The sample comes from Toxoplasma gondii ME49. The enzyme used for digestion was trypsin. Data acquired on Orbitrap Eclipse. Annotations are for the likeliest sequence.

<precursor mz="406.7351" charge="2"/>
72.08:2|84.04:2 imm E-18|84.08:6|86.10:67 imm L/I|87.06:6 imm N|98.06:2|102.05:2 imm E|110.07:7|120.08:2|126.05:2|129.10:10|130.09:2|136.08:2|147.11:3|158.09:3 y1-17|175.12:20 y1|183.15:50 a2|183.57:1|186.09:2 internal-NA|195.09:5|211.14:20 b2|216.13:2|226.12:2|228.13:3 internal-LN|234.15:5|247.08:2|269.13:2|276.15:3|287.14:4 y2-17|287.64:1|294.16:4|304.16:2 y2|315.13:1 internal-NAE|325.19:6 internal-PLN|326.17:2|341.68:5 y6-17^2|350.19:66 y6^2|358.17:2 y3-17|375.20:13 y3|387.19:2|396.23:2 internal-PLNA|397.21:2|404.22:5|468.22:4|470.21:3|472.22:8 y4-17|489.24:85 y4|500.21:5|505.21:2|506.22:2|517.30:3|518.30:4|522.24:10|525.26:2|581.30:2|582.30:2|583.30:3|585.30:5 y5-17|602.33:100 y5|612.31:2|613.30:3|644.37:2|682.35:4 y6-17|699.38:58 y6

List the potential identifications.
LPLNAER (confident, 99%)
Probable co-eluting peptide: HGVNNLLSM(+15.99)SK, 3+, precursor 405.88. Ions: y1 147.11, b2 195.09, y2 234.15, b3 294.16, y4 468.22, b5 522.24, y5 581.30